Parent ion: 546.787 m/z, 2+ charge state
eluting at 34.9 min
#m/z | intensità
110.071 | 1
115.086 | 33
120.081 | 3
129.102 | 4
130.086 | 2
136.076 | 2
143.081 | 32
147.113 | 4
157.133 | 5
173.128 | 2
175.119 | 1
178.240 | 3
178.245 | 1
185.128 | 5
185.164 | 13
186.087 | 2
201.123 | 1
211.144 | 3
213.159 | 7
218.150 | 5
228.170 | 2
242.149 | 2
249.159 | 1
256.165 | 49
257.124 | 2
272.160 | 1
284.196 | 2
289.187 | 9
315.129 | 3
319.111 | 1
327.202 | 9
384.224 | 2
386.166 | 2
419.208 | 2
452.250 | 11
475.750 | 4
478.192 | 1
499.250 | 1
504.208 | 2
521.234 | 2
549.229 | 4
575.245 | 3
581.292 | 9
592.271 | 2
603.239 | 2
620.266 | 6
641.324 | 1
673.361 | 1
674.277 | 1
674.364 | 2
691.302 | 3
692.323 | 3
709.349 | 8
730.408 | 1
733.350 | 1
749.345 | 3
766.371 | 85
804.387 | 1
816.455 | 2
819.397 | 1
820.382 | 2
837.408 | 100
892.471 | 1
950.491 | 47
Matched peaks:
147.113 → y1 +K
218.150 → y2 +A
289.187 → y3 +A
452.250 → y4 +Y
581.292 → y5 +E
709.349 → y6 +Q
766.371 → y7 +G
837.408 → y8 +A
419.208 → y8^2+
950.491 → y9 +L
475.750 → y9^2+
143.081 → b1 +[Carbamyl]-V
256.165 → b2 +L
327.202 → b3 +A
384.224 → b4 +G
641.324 → b6 +QE
804.387 → b7 +Y
129.102 → y1-18
130.086 → y1-17
201.123 → y2-17
272.160 → y3-17
692.323 → y6-17
749.345 → y7-17
819.397 → y8-18
820.382 → y8-17
115.086 → a1
228.170 → a2
157.133 → int LA-28
185.128 → int LA
186.087 → int GQ
242.149 → int LAG
257.124 → int AGQ
315.129 → int GQE
386.166 → int AGQE
478.192 → int GQEY
136.076 → imm(Y)
Putative peptide: [Carbamyl]-VLAGQEYAAK (likely)

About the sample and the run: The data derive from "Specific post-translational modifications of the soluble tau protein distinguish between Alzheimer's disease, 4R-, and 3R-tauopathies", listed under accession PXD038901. The material is from Homo sapiens. Recorded for this sample: material: post mortem brain cortex. The proteins had been digested by trypsin. Spectra were recorded on Orbitrap Fusion Lumos using HCD fragmentation.